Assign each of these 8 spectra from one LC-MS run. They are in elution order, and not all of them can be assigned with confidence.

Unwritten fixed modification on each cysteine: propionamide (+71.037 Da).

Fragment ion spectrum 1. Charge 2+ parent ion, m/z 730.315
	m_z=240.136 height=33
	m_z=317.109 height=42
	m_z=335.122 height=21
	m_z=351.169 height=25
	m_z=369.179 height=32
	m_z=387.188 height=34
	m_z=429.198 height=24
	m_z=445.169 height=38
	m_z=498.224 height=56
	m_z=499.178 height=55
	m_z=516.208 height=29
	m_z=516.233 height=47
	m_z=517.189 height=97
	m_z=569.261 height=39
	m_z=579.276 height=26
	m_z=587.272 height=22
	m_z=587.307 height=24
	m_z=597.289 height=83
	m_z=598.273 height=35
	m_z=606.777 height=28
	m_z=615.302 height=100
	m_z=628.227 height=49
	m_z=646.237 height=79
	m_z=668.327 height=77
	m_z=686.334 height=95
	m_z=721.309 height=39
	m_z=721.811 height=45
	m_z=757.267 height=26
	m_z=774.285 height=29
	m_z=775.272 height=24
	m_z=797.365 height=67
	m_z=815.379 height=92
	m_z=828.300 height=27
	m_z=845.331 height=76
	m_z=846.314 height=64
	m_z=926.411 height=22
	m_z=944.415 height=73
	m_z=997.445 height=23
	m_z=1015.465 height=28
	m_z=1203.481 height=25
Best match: EKEEVAEEAQS[Dehydrated]GGD - moderate, 65%; else EKEEVAEE[Dehydrated]AQSGGD - very low, 15%; else EKEEVAEEAQSGGD[Dehydrated] - very low, 5%
These differ only in where the modification sits.
Identified fragments (first sequence):
mz,ion
240.136,b2-H2O
317.109,y4
369.179,b3-H2O
387.188,b3
429.198,internal EEVA
445.169,y5
498.224,b4-H2O
499.178,y6-NH3
516.208,y6
516.233,b4
587.307,a5
597.289,b5-H2O
598.273,b5-NH3
606.777,b11^2+
615.302,b5
628.227,y7-NH3
668.327,b6-H2O
686.334,b6
721.309,parent-H2O^2+
721.811,parent-NH3^2+
757.267,y8-NH3
774.285,y8
797.365,b7-H2O
815.379,b7
828.300,y9-NH3
845.331,y9
926.411,b8-H2O
944.415,b8
997.445,b9-H2O
1015.465,b9

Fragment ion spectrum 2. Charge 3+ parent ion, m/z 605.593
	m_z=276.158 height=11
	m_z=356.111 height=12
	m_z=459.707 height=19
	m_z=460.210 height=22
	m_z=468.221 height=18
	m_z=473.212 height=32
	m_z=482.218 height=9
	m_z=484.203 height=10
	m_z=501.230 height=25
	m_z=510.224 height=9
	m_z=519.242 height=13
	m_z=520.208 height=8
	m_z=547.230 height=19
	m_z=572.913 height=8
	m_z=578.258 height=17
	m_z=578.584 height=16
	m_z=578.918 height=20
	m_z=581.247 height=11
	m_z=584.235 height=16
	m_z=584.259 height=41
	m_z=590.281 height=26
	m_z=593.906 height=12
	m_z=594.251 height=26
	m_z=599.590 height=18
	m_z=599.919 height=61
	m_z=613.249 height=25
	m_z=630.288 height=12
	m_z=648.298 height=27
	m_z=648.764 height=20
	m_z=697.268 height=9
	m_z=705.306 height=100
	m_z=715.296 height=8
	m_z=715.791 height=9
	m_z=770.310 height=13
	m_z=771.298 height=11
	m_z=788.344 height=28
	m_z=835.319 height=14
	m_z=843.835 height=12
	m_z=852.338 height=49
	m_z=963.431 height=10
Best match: KQEDFMT[Dehydrated]TM[Oxidation]DANEEK - low, 45%; else KQEDFMTT[Dehydrated]M[Oxidation]DANEEK - low, 45%
These differ only in where the modification sits.
Identified fragments (first sequence):
mz,ion
276.158,y2
473.212,b8-H2O^2+
482.218,b8^2+
484.203,b4-NH3
501.230,b4
519.242,y4
520.208,y13^3+
547.230,b9-NH3^2+
584.235,y10^2+
584.259,parent-CH4SO^3+
590.281,y5
599.590,parent-H2O^3+
599.919,parent-NH3^3+
613.249,b10^2+
630.288,b5-H2O
648.298,b5
648.764,b11^2+
697.268,b12-NH3^2+
705.306,y6
715.296,y12^2+
770.310,b13^2+
771.298,y13-NH3^2+
788.344,y7-CH4SO
835.319,y7-NH3
843.835,y14^2+
852.338,y7
963.431,b8

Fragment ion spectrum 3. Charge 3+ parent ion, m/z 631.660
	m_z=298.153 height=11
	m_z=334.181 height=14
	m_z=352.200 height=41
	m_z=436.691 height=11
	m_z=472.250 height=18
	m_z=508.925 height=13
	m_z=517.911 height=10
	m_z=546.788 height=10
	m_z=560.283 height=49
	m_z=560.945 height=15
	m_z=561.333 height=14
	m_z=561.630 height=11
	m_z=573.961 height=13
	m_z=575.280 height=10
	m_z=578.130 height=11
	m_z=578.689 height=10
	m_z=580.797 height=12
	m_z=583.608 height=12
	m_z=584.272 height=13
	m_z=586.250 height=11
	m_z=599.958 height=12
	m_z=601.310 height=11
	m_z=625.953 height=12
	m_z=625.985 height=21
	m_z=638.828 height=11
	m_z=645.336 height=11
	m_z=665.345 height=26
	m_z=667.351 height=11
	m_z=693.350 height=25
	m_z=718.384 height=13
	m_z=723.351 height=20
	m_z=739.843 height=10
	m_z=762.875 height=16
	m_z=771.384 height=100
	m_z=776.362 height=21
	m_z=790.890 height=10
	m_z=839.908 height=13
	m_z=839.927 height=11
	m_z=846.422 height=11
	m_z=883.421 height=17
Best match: TLHPDLGTDKD[Dehydrated]KEQWK - very low, 15%; else TLHPDLGT[Dehydrated]DKDKEQWK - very low, 10%; else TLHPDLGTD[Dehydrated]KDKEQWK - very low, 5%
These differ only in where the modification sits.
Identified fragments (first sequence):
mz,ion
334.181,b3-H2O
352.200,b3
472.250,y7^2+
625.985,parent-NH3^3+
665.345,y11^2+
718.384,y5
762.875,y13-NH3^2+
771.384,y13^2+
839.908,y14^2+

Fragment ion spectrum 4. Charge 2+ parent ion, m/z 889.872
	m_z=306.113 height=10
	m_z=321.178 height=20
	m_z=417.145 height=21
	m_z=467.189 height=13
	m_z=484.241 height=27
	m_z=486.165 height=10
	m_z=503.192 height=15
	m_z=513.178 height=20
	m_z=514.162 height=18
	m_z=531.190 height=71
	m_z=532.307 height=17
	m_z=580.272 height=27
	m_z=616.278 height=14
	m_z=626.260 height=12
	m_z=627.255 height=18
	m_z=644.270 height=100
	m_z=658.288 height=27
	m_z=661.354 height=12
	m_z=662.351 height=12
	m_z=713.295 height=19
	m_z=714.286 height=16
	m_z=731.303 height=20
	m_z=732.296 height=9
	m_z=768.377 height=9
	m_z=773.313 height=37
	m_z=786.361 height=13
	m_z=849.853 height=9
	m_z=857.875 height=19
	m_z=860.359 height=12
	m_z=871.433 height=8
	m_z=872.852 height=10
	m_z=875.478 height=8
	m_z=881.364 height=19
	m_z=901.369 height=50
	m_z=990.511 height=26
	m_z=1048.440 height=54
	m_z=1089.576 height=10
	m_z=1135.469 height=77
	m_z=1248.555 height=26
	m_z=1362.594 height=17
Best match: [Formyl]-EMQNLSFQDCYSSK - high, 85%
Bond coverage: 9 of 13
Identified fragments:
mz,ion
321.178,y3
417.145,b3
484.241,y4
503.192,a4
513.178,b4-H2O
514.162,b4-NH3
531.190,b4
616.278,y10-NH3^2+
626.260,b5-H2O
644.270,b5
658.288,y5
713.295,b6-H2O
714.286,b6-NH3
731.303,b6
773.313,y6
860.359,b7-H2O
881.364,parent-NH3^2+
901.369,y7
1048.440,y8
1135.469,y9
1248.555,y10
1362.594,y11

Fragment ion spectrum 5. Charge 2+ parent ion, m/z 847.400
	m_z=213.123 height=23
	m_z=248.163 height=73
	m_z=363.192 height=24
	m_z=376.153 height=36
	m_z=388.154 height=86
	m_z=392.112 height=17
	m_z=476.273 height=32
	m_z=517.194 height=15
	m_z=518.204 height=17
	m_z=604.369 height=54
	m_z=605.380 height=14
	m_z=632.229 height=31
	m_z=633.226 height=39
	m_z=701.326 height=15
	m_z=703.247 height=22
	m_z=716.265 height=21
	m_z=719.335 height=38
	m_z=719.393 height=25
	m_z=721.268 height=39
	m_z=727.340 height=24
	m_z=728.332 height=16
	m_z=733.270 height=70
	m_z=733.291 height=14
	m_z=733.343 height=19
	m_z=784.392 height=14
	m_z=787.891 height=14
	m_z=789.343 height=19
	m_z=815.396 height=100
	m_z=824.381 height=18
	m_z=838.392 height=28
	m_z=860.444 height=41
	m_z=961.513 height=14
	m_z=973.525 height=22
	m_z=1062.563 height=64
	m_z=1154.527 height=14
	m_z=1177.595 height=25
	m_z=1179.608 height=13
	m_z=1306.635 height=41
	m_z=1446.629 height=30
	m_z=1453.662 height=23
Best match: [Formyl]-DIMEDTIEDKLDTK - high, 90%
Bond coverage: 10 of 13
Identified fragments:
mz,ion
248.163,y2
363.192,y3
388.154,b3
476.273,y4
517.194,b4
604.369,y5
632.229,b5
719.335,y12^2+
719.393,y6
733.270,b6
838.392,parent-H2O^2+
961.513,y8
1062.563,y9
1177.595,y10
1306.635,y11
1446.629,b12

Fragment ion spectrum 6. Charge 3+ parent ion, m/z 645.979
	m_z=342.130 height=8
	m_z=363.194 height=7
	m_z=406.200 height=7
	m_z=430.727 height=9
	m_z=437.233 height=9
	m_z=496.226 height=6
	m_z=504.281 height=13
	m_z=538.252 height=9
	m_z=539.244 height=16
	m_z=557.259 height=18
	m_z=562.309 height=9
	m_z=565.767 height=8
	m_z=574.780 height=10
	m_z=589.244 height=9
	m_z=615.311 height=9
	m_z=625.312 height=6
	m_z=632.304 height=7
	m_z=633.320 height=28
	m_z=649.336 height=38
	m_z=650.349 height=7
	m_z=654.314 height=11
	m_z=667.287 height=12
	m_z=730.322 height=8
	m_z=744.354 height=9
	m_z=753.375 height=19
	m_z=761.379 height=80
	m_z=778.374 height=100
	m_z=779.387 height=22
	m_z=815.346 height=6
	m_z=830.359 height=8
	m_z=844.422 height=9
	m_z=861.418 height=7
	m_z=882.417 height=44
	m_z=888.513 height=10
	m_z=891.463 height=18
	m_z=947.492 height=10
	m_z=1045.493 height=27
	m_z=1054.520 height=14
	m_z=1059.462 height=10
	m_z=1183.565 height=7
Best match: SKPEDPVEYLESCLQK - high, 90%
Bond coverage: 8 of 15
Identified fragments:
mz,ion
342.130,internal PED
406.200,internal EYL
437.233,y7-H2O^2+
538.252,internal PEDPV
539.244,b5-H2O
557.259,b5
562.309,y4
632.304,y5-NH3
633.320,y10-NH3^2+
649.336,y5
654.314,b6
753.375,b7
778.374,y6
882.417,b8
891.463,y7
1045.493,b9
1054.520,y8
1183.565,y9

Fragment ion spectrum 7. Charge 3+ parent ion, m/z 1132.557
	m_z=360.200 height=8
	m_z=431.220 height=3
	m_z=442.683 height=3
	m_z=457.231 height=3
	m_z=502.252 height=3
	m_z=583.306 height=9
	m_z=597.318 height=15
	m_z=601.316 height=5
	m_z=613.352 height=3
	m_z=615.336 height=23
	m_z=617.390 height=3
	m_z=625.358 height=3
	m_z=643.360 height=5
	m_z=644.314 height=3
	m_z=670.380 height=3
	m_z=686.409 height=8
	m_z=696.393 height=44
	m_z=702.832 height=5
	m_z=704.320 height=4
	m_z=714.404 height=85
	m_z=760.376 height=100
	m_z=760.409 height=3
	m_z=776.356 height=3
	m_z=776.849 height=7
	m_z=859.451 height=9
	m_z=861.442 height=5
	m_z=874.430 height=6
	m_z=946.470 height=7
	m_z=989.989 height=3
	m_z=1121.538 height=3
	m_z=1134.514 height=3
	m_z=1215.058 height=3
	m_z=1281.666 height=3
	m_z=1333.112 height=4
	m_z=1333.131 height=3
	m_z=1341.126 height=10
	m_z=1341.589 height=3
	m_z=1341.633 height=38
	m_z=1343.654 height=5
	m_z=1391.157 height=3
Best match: ATLTDLVPGTEYGVGISAVM[Oxidation]N[Deamidated]SQQSVPATMNAR - low, 55%; else ATLTDLVPGTEYGVGISAVM[Oxidation]NSQ[Deamidated]QSVPATMNAR - very low, 15%; else ATLTDLVPGTEYGVGISAVM[Oxidation]NSQQ[Deamidated]SVPATMNAR - very low, 15%
These differ only in where the modification sits.
Identified fragments (first sequence):
mz,ion
360.200,y3
502.252,b5
597.318,b6-H2O
615.336,b6
686.409,a7
696.393,b7-H2O
702.832,y13^2+
714.404,b7
760.376,y7
776.356,y14^2+
859.451,y8
946.470,y9
1333.112,y26-NH3^2+
1341.633,y26^2+
1391.157,y27^2+

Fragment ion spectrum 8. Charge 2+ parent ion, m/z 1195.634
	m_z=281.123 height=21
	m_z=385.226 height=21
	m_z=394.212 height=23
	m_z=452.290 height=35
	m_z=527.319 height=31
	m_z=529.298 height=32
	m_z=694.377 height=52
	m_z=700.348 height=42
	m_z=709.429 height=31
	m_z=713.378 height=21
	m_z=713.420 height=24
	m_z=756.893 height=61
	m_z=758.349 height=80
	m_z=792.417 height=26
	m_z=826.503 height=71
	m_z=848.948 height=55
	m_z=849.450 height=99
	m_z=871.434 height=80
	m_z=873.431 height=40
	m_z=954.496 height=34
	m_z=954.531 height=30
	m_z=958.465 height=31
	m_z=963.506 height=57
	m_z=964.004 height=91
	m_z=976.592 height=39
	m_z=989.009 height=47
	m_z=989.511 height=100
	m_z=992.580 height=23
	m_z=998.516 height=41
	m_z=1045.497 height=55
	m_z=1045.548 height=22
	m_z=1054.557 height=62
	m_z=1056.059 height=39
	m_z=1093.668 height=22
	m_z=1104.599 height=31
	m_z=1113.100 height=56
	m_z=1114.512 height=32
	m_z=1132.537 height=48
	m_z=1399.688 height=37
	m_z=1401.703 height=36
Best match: GLGQECVLSSSPAVLALQTSLVF - high, 90%
Bond coverage: 7 of 22
Identified fragments:
mz,ion
694.377,y6
758.349,b7
871.434,b8
958.465,b9
1045.497,b10
1114.512,b11-H2O
1132.537,b11
1399.688,b14

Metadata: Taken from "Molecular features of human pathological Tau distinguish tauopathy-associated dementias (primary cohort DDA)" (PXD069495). The sample comes from Homo sapiens. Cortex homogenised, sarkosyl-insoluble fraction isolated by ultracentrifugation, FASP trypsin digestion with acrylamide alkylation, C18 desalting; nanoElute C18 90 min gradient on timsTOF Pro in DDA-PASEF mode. The digestion used trypsin. For these measurements the instrument was timsTOF Pro.